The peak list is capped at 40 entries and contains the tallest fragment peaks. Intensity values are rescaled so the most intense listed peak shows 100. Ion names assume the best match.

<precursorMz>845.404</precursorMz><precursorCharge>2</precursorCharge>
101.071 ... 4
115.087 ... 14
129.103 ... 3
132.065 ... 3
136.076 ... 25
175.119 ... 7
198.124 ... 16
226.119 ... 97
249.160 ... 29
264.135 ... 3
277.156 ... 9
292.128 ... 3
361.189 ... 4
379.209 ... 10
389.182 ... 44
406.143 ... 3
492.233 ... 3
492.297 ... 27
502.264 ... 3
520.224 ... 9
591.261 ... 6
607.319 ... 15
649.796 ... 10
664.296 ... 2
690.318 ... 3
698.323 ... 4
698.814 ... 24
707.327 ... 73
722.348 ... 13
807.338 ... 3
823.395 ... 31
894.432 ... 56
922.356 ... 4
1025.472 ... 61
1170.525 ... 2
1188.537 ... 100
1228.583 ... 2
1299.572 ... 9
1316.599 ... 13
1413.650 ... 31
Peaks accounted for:
| m/z | ion |
|---|---|
| 175.119 | y1+ |
| 379.209 | y3+ |
| 492.297 | y4+ |
| 607.319 | y5+ |
| 722.348 | y6+ |
| 823.395 | y7+ |
| 894.432 | y8+ |
| 1025.472 | y9+ |
| 1188.537 | y10+ |
| 1316.599 | y11+ |
| 1413.650 | y12+ |
| 707.327 | y12++ |
| 277.156 | b2+ |
| 502.264 | b4+ |
| 1170.525 | y10-H2O+ |
| 1299.572 | y11-NH3+ |
| 649.796 | y11-H2O++ |
| 698.323 | y12-H2O++ |
| 698.814 | y12-NH3++ |
| 249.160 | a2+ |
| 198.124 | internal PQ-CO |
| 226.119 | internal PQ |
| 264.135 | internal QY-CO |
| 292.128 | internal QY |
| 389.182 | internal PQY |
| 520.224 | internal PQYM |
| 591.261 | internal PQYMA |
| 101.071 | imm(Q) |
| 136.076 | imm(Y) |
Peptide matches:
- YLPQYMATDDIGFR 99%
Mods: none; Theoretical neutral mass: 1688.7868 Da; Explained intensity: 94%; Bond coverage: 11 of 13; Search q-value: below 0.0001; Source protein: Gliding motility-associated lipoprotein GldJ (Celly_2068, F0REB5); Organism: Cellulophaga lytica; Observed mass: 1688.793 Da

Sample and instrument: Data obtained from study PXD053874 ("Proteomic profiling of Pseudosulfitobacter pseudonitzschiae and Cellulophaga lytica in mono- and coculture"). The study's record names Cellulophaga lytica and Pseudosulfitobacter pseudonitzschiae. The sample: material: cells from agar colonies; medium: RMAR agar (1.2% agar). Peptides were produced with trypsin as the protease. For these measurements the instrument was Orbitrap Exploris 480 and fragmentation was done by HCD.